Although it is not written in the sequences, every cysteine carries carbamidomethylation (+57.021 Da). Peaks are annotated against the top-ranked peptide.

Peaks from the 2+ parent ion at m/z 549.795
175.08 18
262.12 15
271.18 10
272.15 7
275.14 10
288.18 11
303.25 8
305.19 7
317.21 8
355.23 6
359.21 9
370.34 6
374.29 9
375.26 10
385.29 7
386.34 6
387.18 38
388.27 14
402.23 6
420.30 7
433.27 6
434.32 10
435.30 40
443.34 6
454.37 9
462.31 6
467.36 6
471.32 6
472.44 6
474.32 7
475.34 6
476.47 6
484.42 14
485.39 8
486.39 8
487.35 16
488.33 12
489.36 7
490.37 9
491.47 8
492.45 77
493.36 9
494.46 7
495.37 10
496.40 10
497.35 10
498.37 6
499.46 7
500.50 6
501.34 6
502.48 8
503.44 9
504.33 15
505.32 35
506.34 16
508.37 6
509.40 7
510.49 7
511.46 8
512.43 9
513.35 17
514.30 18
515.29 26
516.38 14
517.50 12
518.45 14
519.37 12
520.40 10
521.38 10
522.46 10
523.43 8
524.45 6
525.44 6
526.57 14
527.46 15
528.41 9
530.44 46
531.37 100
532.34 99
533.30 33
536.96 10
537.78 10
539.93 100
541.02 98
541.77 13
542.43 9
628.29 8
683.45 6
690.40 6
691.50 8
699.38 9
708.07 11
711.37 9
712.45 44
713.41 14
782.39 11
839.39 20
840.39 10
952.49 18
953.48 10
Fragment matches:
b2	272.15
y3	317.21
a3	359.21
b3	387.18
y4	388.27
y5	487.35
y9++	492.45
b6	711.37
y7	712.45
y7 13C	713.41
b7	782.39
b8	839.39
b8 13C	840.39
b9	952.49
b9 13C	953.48
First choice: DRDPQVAGIK
Probability: 0.99
Intensity explained: 19%; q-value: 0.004; Measured neutral mass: 1097.575 Da; Stretches of unproven order: P4-Q5

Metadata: Enzyme: trypsin. The experiment used LTQ Orbitrap Velos as its mass spectrometer. Fragments were measured at unit resolution, so match them within 0.5 m/z.